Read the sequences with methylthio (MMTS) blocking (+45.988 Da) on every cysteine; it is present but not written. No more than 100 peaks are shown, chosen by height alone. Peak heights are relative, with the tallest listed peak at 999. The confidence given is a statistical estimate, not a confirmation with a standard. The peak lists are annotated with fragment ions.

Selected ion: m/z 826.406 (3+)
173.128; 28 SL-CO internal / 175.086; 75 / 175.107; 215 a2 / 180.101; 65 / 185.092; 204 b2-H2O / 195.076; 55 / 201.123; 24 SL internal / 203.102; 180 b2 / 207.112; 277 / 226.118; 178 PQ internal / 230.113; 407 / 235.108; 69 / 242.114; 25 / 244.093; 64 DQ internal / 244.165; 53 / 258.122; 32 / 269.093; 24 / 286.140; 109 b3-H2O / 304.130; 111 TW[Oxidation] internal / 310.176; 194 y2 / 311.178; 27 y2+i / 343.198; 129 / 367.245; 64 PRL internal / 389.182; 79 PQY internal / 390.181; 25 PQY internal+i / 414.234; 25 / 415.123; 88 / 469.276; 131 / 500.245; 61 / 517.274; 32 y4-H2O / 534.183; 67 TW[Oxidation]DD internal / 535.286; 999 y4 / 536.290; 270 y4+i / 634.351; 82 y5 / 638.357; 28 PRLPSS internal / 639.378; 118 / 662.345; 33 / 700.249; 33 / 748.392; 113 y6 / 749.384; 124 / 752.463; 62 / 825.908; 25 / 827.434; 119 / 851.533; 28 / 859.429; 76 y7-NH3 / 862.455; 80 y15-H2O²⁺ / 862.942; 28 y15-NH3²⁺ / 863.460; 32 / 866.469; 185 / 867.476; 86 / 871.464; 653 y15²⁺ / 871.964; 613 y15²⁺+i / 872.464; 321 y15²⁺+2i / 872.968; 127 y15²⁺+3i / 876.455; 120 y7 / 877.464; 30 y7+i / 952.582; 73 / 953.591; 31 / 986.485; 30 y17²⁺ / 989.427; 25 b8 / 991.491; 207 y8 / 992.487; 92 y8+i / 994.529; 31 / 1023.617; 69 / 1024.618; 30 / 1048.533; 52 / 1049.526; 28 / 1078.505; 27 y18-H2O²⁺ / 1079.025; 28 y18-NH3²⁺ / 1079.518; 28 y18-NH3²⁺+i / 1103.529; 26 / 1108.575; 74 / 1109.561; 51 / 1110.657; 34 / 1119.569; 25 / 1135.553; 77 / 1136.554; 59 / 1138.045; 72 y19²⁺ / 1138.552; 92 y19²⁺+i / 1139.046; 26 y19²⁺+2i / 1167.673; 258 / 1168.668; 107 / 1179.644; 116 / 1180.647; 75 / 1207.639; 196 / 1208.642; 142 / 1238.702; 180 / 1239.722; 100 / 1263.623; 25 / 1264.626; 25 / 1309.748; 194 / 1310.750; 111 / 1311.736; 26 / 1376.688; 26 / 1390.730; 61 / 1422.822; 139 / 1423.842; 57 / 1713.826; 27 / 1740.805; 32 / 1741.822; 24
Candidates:
- TTTW[Oxidation]DDPRLPSSLDQNVPQYK	likely, 75%
Neutral mass: 2476.196 Da

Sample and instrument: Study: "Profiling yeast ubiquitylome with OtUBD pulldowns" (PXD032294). The sample was sourced from Saccharomyces cerevisiae. Experimental condition: material: whole cell lysate, affinity pulldown eluate; medium: YPD; time: mid-exponential phase. Cleavage enzyme: trypsin. The spectra were recorded on Q Exactive.